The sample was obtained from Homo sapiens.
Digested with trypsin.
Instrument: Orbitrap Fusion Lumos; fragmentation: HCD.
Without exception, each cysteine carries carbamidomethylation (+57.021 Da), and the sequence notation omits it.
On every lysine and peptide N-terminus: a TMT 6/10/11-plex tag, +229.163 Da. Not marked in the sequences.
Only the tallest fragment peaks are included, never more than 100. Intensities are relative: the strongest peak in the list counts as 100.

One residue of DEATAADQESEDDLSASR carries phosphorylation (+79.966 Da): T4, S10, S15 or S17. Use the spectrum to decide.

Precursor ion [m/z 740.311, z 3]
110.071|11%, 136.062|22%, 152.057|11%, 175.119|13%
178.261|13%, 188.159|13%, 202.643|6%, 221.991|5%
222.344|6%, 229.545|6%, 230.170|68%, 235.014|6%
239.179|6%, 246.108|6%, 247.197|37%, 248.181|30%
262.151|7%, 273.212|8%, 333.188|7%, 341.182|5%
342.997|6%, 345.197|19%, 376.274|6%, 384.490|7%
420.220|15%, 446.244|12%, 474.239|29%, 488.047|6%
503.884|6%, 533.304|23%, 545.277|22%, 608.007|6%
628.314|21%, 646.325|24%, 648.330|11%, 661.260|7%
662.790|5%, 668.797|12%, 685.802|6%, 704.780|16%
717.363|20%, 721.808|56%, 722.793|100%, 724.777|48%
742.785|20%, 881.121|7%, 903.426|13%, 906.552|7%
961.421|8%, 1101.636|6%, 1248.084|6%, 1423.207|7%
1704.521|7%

The location is S10: DEATAADQES(ph)EDDLSASR. Fits S10, not S15: y4 at 420.220, y5 at 533.304 and y6 at 648.330. Fits S10, not T4: b4 at 646.325, b5 at 717.363 and b7 at 903.426. The modification must be on S10, not on S17, to fit y4 at 420.220, y5 at 533.304 and y6 at 648.330.

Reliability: confident, 99%
Annotation:
- y1 +R, 175.12
- y2 +S, 262.15
- y3 +A, 333.19
- y4 +S, 420.22
- y5 +L, 533.30
- y6 +D, 648.33
- b1 +D, 345.20
- b2 +E, 474.24
- b3 +A, 545.28
- b4 +T, 646.33
- b5 +A, 717.36
- b7 +AD, 903.43
- y9-98, 961.42
- y13-18^2, 742.79
- b4-18, 628.31
- a2, 446.24
- SAS internal, 246.11
- intact tag, 230.17